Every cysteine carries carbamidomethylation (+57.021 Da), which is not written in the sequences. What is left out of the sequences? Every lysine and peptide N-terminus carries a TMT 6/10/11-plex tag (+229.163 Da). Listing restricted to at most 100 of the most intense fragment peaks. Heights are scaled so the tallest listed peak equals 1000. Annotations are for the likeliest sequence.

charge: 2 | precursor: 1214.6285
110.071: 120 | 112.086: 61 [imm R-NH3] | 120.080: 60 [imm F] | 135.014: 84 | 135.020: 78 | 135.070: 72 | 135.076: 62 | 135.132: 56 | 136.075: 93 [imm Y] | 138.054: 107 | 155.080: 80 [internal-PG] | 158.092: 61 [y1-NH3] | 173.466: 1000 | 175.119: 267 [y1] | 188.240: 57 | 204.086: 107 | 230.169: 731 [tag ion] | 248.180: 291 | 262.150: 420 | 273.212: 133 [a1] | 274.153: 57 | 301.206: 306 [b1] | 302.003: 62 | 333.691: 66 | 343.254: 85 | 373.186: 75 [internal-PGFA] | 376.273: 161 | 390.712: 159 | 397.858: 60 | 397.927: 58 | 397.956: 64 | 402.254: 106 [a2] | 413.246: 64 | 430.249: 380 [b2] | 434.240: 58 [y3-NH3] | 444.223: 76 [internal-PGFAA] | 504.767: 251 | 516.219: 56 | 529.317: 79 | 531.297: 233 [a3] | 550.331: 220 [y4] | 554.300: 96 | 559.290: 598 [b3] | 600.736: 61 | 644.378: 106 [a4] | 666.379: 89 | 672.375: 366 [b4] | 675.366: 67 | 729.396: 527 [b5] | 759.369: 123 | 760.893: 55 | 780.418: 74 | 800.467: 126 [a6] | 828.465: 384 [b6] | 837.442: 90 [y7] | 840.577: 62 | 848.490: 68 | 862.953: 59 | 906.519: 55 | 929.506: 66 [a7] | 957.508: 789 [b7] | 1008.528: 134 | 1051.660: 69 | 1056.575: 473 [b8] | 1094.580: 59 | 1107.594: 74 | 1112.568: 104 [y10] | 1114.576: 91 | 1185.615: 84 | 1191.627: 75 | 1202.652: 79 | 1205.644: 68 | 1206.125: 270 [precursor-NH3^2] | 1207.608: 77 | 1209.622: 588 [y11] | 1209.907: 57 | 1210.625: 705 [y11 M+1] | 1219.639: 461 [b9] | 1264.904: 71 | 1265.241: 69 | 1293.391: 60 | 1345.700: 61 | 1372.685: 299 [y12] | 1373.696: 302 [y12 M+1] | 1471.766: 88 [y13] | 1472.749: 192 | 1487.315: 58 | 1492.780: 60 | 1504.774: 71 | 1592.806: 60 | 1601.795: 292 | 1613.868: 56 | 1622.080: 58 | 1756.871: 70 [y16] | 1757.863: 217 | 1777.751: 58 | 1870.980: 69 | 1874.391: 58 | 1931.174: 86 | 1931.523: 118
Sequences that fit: {"AEELGVEVYPGFAASEVLYR": "firm"}
Molecular formula: C109[13C]4H171N24[15N]O34; Error: -4.1 ppm; Intensity explained: 57%; Cleavages seen: 13 of 19; Protein match: Electron transfer flavoprotein-ubiquinone oxidoreductase (CTHT_0042730, G0SAL7); Location: 217-236; Species: Chaetomium thermophilum; Neutral mass: 2427.242 Da; Stretches of unproven order: G11-A13, A14-E16, V17-Y19

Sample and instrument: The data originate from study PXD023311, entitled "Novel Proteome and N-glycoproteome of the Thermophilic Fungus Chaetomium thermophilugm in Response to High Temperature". The sample was prepared from Thermochaetoides thermophila. Sample conditions: strain: CGMCC 3.17990; material: mycelium; medium: CCM medium; time: 3 days growth; temperature: 30, 50 and 55 °C mixed in one TMT set; fraction: 14. Cleaved with trypsin. The mass spectrometer used was Q Exactive Plus, with HCD as the fragmentation method.